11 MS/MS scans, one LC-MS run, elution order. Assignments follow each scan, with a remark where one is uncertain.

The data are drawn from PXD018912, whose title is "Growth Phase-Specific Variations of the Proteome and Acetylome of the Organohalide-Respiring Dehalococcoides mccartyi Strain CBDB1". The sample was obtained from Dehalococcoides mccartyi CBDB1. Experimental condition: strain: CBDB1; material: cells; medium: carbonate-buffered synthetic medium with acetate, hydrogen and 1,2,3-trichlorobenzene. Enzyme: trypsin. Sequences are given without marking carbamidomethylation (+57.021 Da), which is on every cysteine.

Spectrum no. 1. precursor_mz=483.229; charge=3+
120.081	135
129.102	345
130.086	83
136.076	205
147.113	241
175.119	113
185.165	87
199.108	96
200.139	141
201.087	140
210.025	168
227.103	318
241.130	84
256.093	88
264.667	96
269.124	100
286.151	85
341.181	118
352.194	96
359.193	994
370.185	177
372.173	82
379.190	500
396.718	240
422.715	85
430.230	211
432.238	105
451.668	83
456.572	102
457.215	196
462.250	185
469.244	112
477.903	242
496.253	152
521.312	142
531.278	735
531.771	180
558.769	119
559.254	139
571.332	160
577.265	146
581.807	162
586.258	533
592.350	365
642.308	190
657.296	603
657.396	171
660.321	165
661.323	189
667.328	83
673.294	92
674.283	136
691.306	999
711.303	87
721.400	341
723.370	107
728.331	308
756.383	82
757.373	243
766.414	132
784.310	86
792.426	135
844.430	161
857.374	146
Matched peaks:
* 120.08 = imm(F)
* 129.10 = y1-H2O
* 130.09 = y1-NH3
* 147.11 = y1
* 341.18 = y3-H2O
* 359.19 = y3
* 370.19 = y7-H2O 2+
* 379.19 = y7 2+
* 430.23 = y4
* 531.28 = y5
* 559.25 = b5-H2O
* 577.27 = b5
* 642.31 = y6-H2O
* 660.32 = y6
* 673.29 = b6-H2O
* 674.28 = b6-NH3
* 691.31 = b6
* 757.37 = y7
First choice: N[+0.9840]GEKFNPETAPDK, 95%
Calculated mass: 1446.6627 Da

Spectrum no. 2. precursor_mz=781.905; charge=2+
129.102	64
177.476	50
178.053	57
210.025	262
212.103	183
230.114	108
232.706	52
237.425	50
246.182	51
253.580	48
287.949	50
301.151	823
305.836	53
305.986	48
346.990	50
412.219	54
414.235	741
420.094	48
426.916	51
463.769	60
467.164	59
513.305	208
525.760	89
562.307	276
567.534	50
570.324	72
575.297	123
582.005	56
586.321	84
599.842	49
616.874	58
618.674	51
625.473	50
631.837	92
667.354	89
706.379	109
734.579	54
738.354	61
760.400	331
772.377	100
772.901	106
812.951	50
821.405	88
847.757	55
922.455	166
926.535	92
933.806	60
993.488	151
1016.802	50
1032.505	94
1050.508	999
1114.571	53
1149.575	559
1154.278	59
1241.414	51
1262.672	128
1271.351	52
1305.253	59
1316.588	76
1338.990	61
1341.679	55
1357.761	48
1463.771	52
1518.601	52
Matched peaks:
* 129.10 = y1-H2O
* 212.10 = b2-H2O
* 230.11 = b2
* 301.15 = b3
* 414.24 = b4
* 513.31 = b5
* 525.76 = y11 2+
* 570.32 = b6
* 575.30 = y12 2+
* 631.84 = y13 2+
* 667.35 = y14 2+
* 706.38 = y7
* 772.90 = precursor-H2O 2+
* 821.41 = y8
* 922.46 = y9
* 993.49 = y10
* 1032.51 = y11-H2O
* 1050.51 = y11
* 1114.57 = b11
* 1149.58 = y12
* 1262.67 = y13
* 1341.68 = b14-H2O
First choice: [+43.0058]-SVALVGATDKEGSTGK, 85%
Calculated mass: 1561.7948 Da

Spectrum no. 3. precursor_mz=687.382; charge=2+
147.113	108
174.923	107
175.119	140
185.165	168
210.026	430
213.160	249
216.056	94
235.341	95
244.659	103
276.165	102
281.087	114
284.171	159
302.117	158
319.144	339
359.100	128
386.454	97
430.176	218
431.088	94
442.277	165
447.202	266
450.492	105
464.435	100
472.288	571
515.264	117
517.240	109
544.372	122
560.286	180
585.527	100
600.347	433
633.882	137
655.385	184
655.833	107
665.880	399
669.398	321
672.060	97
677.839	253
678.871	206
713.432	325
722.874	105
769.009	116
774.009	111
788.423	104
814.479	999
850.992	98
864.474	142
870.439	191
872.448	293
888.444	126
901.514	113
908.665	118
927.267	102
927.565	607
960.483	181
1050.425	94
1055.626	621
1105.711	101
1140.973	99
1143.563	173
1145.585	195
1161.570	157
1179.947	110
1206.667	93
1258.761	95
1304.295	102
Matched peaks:
* 175.12 = y1
* 276.17 = y2
* 302.12 = b2-NH3
* 319.14 = b2
* 430.18 = b3-NH3
* 447.20 = b3
* 472.29 = y4
* 560.29 = b4
* 600.35 = y5
* 655.39 = precursor-CH4SO 2+
* 678.87 = precursor-NH3 2+
* 713.43 = y6
* 814.48 = y7
* 927.57 = y8
* 1055.63 = y9
First choice: [+43.0058]-M[+15.9949]KQITIQPVTR, 60%; alternatively M[+15.9949]K[+43.0058]QITIQPVTR, 30%

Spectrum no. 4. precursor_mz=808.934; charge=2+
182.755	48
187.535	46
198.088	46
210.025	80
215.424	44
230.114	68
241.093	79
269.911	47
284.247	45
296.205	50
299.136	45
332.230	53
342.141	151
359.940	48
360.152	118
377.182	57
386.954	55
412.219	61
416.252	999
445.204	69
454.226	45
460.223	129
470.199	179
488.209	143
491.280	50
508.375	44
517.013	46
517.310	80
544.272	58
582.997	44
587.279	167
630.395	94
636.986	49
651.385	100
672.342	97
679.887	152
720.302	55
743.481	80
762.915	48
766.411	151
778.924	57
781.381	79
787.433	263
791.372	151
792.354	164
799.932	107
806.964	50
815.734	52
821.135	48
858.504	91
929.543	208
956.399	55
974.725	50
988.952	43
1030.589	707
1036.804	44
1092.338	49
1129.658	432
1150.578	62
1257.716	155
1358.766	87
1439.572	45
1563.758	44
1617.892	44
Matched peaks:
* 230.11 = int QT
* 241.09 = b2-H2O
* 332.23 = y3
* 342.14 = b3-H2O
* 360.15 = b3
* 470.20 = b4-H2O
* 488.21 = b4
* 517.31 = y5
* 587.28 = b5
* 630.40 = y6
* 679.89 = y13 2+
* 743.48 = y7
* 799.93 = precursor-H2O 2+
* 858.50 = y8
* 929.54 = y9
* 1030.59 = y10
* 1129.66 = y11
* 1257.72 = y12
* 1358.77 = y13
First choice: [+43.0058]-SQTQVTADIINAGKK, 90%
Calculated mass: 1615.8529 Da

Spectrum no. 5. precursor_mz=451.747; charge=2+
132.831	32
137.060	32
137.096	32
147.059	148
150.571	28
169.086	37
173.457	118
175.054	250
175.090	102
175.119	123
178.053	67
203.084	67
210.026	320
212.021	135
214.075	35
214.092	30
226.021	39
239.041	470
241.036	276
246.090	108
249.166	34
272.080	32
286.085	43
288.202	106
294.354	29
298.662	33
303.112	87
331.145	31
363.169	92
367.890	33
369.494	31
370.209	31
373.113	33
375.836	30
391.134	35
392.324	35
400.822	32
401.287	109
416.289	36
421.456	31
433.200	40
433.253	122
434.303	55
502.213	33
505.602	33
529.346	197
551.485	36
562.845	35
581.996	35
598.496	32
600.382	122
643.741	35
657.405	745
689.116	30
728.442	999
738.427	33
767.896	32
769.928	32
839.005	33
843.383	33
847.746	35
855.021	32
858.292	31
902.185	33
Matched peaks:
* 147.06 = a1
* 175.05 = b1
* 175.12 = y1
* 246.09 = b2
* 288.20 = y2
* 303.11 = b3
* 370.21 = int GAQI
* 401.29 = y3
* 502.21 = b5
* 529.35 = y4
* 600.38 = y5
* 657.41 = y6
* 728.44 = y7
First choice: [+43.0058]-MAGAQILR, 85%
Calculated mass: 901.4804 Da

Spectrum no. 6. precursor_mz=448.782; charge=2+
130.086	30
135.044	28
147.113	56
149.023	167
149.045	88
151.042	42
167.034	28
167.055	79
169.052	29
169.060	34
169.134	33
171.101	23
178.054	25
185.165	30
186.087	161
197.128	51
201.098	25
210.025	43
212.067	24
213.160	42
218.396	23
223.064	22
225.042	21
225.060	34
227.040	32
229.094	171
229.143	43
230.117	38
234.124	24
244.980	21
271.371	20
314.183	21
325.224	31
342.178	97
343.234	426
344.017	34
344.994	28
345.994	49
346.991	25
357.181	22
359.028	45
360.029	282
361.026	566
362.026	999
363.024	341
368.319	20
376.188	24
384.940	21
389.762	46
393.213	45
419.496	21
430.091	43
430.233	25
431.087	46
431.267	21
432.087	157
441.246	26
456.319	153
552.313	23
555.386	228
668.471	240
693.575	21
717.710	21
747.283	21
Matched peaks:
* 130.09 = y1-NH3
* 147.11 = y1
* 201.10 = a2
* 212.07 = b2-NH3
* 229.09 = b2
* 314.18 = a3
* 325.22 = y3-H2O
* 342.18 = b3
* 343.23 = y3
* 441.25 = b4
* 456.32 = y4
* 555.39 = y5
* 668.47 = y6
First choice: [+43.0058]-GQIVIPVK, 85%
Calculated mass: 895.5491 Da

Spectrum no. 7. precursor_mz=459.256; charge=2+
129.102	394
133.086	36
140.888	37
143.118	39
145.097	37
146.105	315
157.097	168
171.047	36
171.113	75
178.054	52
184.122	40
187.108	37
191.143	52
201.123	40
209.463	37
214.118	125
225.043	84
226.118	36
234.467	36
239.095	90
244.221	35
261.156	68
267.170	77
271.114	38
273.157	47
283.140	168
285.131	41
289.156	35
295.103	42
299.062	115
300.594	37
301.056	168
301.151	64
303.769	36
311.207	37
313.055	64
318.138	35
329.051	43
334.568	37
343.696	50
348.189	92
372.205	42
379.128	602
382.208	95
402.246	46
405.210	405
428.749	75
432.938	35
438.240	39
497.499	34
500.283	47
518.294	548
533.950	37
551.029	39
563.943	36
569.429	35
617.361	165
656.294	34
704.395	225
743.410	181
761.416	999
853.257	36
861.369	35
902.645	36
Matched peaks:
* 129.10 = a1
* 143.12 = int IG-CO
* 157.10 = b1
* 171.11 = int IG
* 187.11 = y2-NH3
* 214.12 = b2
* 261.16 = y3
* 273.16 = a3
* 283.14 = b3-H2O
* 301.15 = b3
* 343.70 = y8-H2O 2+
* 348.19 = y4
* 372.21 = y9-H2O 2+
* 382.21 = b4-H2O
* 405.21 = y5
* 500.28 = y6-H2O
* 518.29 = y6
* 617.36 = y7
* 704.40 = y8
* 743.41 = y9-H2O
* 761.42 = y9
First choice: [+43.0058]-IGSVIGSGGK, 85%
Calculated mass: 916.4978 Da

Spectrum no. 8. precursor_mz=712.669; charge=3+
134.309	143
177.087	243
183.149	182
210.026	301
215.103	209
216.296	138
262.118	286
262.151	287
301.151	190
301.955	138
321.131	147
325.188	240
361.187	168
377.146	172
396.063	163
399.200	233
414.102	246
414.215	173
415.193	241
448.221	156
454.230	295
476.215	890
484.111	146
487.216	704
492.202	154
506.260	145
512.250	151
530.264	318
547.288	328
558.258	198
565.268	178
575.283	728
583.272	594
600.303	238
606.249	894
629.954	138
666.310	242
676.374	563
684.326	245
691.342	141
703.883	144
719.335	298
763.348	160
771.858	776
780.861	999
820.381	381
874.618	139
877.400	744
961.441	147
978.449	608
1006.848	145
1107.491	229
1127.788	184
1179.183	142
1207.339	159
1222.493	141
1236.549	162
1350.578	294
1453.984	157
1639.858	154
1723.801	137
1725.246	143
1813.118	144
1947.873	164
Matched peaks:
* 215.10 = b2
* 262.12 = int FN
* 262.15 = y2
* 325.19 = int PIN
* 361.19 = int FNV
* 377.15 = int DFN
* 448.22 = a4
* 454.23 = int PINE
* 476.22 = b4
* 492.20 = y4
* 547.29 = a5
* 558.26 = b5-NH3
* 575.28 = b5
* 583.27 = int PINEE
* 606.25 = y5
* 719.34 = y6
* 771.86 = y14-H2O 2+
* 780.86 = y14 2+
* 820.38 = y7
* 877.40 = y8
* 978.45 = y9
* 1107.49 = y10
* 1350.58 = y12
First choice: VDFNVPINEETGTINDDSR picked at isotope +1, 99%
Calculated mass: 2133.9815 Da

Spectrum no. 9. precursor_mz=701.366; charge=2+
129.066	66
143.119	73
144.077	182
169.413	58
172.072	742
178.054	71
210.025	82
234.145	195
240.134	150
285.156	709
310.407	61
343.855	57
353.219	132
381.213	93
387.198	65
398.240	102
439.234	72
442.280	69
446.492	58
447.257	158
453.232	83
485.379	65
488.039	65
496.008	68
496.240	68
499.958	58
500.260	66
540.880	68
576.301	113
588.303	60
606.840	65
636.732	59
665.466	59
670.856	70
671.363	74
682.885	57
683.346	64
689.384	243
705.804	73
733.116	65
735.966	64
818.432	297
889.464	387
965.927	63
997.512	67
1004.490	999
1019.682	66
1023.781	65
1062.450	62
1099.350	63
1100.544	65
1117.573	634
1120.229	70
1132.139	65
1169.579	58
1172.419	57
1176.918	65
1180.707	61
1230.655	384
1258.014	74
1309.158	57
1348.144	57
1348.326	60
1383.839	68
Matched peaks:
* 144.08 = a1
* 172.07 = b1
* 234.15 = y2
* 285.16 = b2
* 381.21 = b3-NH3
* 398.24 = b3
* 447.26 = y4
* 496.24 = b4-NH3
* 576.30 = y5
* 689.38 = y6
* 818.43 = y7
* 889.46 = y8
* 1004.49 = y9
* 1100.54 = y10-NH3
* 1117.57 = y10
* 1230.66 = y11
First choice: [+43.0058]-QILDAEIENVSK, 90%
Calculated mass: 1400.7147 Da

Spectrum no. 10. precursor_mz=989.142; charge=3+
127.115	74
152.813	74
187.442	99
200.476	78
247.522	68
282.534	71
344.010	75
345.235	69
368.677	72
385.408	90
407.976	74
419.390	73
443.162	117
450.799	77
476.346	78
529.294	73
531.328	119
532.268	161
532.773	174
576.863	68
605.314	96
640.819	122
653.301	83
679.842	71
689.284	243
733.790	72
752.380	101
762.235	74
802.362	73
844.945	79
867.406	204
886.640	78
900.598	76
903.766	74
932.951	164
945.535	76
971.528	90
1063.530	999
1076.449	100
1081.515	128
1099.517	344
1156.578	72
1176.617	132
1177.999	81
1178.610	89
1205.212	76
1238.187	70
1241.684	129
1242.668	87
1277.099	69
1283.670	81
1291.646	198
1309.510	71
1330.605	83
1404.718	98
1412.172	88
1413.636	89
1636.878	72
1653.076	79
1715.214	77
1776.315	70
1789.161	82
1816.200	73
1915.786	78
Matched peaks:
* 532.27 = y9 2+
* 532.77 = y9 2+ isotope
* 605.31 = y5
* 689.28 = int PESM[+15.9949]LD
* 752.38 = y6
* 867.41 = y7
* 932.95 = y16 2+
* 1063.53 = y9
* 1081.52 = b12-H2O
* 1099.52 = b12
* 1176.62 = y10
* 1291.65 = y11
* 1404.72 = y12
First choice: AIQTGGPSGGCLPESM[+15.9949]LDLPVDFDELTK picked at isotope +2, 90%
Calculated mass: 2962.3940 Da

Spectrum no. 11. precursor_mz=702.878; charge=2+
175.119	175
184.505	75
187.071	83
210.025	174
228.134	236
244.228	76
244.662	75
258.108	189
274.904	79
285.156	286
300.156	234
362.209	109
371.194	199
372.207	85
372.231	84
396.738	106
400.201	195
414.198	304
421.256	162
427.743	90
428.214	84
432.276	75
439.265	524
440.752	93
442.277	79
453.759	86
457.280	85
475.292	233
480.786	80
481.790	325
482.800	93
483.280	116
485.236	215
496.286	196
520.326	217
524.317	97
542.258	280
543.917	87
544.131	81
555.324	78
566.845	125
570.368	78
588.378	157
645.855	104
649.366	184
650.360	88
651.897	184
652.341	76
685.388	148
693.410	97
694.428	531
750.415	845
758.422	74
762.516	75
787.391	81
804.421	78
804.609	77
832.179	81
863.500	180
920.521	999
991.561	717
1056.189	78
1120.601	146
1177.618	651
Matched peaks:
* 175.12 = y1
* 187.07 = int GE
* 228.13 = b2
* 258.11 = int GEA
* 285.16 = b3
* 300.16 = int IGE
* 371.19 = int IGEA
* 414.20 = b4
* 421.26 = y3
* 485.24 = b5
* 496.29 = y9 2+
* 520.33 = y4
* 542.26 = b6
* 645.86 = y12 2+
* 649.37 = y5
* 750.42 = y6
* 863.50 = y7
* 920.52 = y8
* 991.56 = y9
* 1120.60 = y10
* 1177.62 = y11
First choice: [+43.0058]-AIGEAGITEVFVR, 90%
Calculated mass: 1403.7409 Da